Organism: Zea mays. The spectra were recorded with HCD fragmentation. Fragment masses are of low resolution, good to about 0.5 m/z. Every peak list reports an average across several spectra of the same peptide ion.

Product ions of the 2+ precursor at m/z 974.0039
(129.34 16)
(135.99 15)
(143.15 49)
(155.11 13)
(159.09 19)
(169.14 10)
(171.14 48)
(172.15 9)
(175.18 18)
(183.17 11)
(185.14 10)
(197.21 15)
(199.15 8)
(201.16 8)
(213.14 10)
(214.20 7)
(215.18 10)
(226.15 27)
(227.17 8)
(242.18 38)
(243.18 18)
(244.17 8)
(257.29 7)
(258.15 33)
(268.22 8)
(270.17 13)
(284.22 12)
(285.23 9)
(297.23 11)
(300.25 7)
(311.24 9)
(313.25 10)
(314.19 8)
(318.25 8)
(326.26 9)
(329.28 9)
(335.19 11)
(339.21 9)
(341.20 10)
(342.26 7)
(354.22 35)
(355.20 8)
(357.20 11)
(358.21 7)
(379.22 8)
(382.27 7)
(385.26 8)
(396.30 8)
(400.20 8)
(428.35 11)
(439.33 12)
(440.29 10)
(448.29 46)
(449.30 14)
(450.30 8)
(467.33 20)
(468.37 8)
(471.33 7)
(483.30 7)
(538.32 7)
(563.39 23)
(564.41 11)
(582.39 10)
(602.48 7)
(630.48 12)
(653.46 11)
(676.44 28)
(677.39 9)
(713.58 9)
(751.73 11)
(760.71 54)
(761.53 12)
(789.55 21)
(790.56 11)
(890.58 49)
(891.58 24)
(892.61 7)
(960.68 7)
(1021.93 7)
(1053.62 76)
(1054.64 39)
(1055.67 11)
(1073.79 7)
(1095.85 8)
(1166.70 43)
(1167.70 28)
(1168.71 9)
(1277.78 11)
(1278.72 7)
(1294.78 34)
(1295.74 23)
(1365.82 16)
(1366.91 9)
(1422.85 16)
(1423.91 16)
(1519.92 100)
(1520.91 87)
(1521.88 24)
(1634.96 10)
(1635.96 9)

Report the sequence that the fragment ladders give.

The precursor ion at m/z 974.0039 carries charge 2+, so its neutral mass is 1945.993 Da.

y series, reading in from the C-terminus, initial value water plus a proton (19.018):
y1 175.18: +156.16 = R
y? 335.19: +160.01 = possibly C + G (order not shown)
y? 448.29: +113.10 = L/I
y? 563.39: +115.10 = D
y? 676.44: +113.05 = L/I
y? 789.55: +113.11 = L/I
y? 890.58: +101.03 = T
y? 1053.62: +163.04 = Y
y? 1166.70: +113.08 = L/I
y? 1294.78: +128.08 = K/Q
y? 1365.82: +71.04 = A
y? 1422.85: +57.03 = G
y? 1519.92: +97.07 = P
y? 1634.96: +115.04 = D
Going from the last y ion to the whole peptide (MH+): 312.04 = a gap consistent with R + R

Reading the b ions from the N-terminus, with a proton (1.007) as the start:
b2 171.14: +170.13 = possibly A + V, or G + L/I (order not shown)
b3 242.18: +71.04 = A
b4 313.25: +71.07 = A
b5 428.35: +115.10 = D
b7 582.39: +154.04 = possibly G + P (order not shown)
b8 653.46: +71.07 = A

Combined: (170.13 Da)AADPGA(K/Q)LYTLLDL(160.01 Da)R. These steps give only the mass of each gap. Leu and Ile weigh the same, so both are written L.

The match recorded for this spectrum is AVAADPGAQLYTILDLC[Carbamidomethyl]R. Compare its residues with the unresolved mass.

170.13 = AV (calculated 170.106)
160.01 = C[Carbamidomethyl] (calculated 160.031)
Calculated mass 1945.993 Da; observed 1945.993 Da.

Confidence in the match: 0.99
Explained peaks:
  175.18 y1
  335.19 y2
  448.29 y3
  563.39 y4
  676.44 y5
  789.55 y6
  890.58 y7
  1053.62 y8
  1166.70 y9
  1294.78 y10
  1365.82 y11
  1422.85 y12
  1519.92 y13
  760.71 y13++
  1634.96 y14
  171.14 b2
  242.18 b3
  313.25 b4
  428.35 b5
  582.39 b7
  653.46 b8
  318.25 y2-NH3
  1277.78 y10-NH3
  143.15 a2
  400.20 a5
  449.30 y3 M+1
  677.39 y5 M+1
  790.56 y6 M+1
  891.58 y7 M+1
  1054.64 y8 M+1
  1167.70 y9 M+1
  1278.72 y10-NH3 M+1
  1295.74 y10 M+1
  1366.91 y11 M+1
  1423.91 y12 M+1
  1520.91 y13 M+1
  1635.96 y14 M+1